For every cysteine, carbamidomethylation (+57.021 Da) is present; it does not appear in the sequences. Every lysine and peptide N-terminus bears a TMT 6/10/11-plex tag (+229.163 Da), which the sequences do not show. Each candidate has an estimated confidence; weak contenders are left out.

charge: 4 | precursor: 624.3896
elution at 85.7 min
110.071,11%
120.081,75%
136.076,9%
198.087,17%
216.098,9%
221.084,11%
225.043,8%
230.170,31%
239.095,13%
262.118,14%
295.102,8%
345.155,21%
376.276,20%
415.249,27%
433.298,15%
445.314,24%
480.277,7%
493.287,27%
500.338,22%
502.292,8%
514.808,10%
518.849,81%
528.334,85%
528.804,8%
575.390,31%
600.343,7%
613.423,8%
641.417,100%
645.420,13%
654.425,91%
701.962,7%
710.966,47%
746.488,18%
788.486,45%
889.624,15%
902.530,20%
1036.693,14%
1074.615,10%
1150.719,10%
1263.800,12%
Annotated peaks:
- y1, 376.276
- y4, 889.624
- y4^2+, 445.314
- y5, 1036.693
- y5^2+, 518.849
- y6^2+, 575.390
- y8^2+, 654.425
- y9^2+, 710.966
- y10^2+, 746.488
- b2, 415.249
- b3, 528.334
- b4, 641.417
- b5, 788.486
- b6, 902.530
- b8, 1074.615
- y8-H2O^2+, 645.420
- y9-H2O^2+, 701.962
- a3, 500.338
- a4, 613.423
- internal-NT-H2O, 198.087
- internal-NT, 216.098
- internal-FN, 262.118
- F immonium, 120.081
- tag ion, 230.170
Proposed peptides:
1) ANIIFNTALGTIFGVKK, almost certain
Modifications: only the fixed ones | Chemical formula: C109[13C]12H199N24[15N]3O28 | Precursor error: +0.1 ppm | Matched intensity: 82% | Cleavages seen: 12 of 16 | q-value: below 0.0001 | Source protein: Sulfide:quinone oxidoreductase, mitochondrial (Sqor, Q9R112) | Location: 225-241 | Observed mass: 2493.529 Da | Order not shown by the fragments: A1-N2, G10-T11, G14-K16

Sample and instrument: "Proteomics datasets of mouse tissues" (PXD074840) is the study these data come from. Sampled organism(s): Mus musculus. Conditions of this sample: strain: C57BL/6N; sex: male and female mixed in TMT set. The peptides come from proteins digested with trypsin. Instrument: Orbitrap Exploris 240 (fragmentation by HCD).